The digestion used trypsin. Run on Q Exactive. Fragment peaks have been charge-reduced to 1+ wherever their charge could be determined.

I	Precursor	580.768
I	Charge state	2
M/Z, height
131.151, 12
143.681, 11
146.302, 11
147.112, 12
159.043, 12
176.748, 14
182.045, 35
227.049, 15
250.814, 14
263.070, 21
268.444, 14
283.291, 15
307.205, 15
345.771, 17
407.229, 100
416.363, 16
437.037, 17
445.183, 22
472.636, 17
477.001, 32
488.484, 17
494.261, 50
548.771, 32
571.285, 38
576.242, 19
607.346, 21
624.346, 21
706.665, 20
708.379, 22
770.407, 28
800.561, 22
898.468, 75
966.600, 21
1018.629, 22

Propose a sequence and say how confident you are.
DM(ox)QYISPYK - secure

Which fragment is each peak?
147.112: y1
407.229: y3
494.261: y4
607.346: y5
770.407: y6
898.468: y7
263.070: b2
548.771: precursor-CH4SO++